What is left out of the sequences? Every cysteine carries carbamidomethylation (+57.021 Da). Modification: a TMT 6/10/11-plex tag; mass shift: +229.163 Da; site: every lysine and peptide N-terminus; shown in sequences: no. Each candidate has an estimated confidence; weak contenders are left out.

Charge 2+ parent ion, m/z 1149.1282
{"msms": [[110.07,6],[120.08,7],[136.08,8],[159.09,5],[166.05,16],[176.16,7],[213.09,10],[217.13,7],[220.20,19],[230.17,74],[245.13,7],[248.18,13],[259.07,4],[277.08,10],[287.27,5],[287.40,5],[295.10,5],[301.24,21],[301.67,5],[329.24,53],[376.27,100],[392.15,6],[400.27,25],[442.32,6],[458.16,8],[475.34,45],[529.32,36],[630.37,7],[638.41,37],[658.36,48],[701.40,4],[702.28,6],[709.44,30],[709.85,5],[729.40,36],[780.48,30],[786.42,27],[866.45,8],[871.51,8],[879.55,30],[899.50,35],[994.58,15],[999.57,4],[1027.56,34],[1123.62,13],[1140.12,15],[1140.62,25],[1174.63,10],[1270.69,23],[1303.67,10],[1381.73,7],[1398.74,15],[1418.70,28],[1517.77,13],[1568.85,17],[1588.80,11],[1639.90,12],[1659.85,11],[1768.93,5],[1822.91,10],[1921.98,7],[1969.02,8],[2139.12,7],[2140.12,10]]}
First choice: VAEEAGLQFEDVAAYVK
Match probability: 0.99
Modified residues: only the fixed ones; Theoretical neutral mass: 2296.2357 Da; Mass error: +2.7 ppm; Share of listed intensity explained: 85%; Bond coverage: 16 of 16; Order not fixed by the main ion series: none
What each peak is:
120.08 Imm-F
136.08 Imm-Y
230.17 whole tag
301.24 a1
329.24 b1
376.27 y1
392.15 int FED
400.27 b2
475.34 y2
529.32 b3
630.37 a4
638.41 y3
658.36 b4
701.40 a5
709.44 y4
729.40 b5
780.48 y5
786.42 b6
871.51 a7
879.55 y6
899.50 b7
994.58 y7
999.57 a8
1027.56 b8
1123.62 y8
1140.12 prec-H2O^2
1140.62 prec-H2O^2 M+1
1174.63 b9
1270.69 y9
1303.67 b10
1381.73 y10-NH3
1398.74 y10
1418.70 b11
1517.77 b12
1568.85 y12
1588.80 b13
1639.90 y13
1659.85 b14
1768.93 y14
1822.91 b15
1921.98 b16
1969.02 y16

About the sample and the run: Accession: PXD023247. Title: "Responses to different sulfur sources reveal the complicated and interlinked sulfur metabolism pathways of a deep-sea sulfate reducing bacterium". The specimen is from Oceanidesulfovibrio marinus. Sample details: run type: fraction series; strain: CS1; material: cells. The digest was prepared with trypsin. Which instrument and fragmentation? Q Exactive Plus and HCD.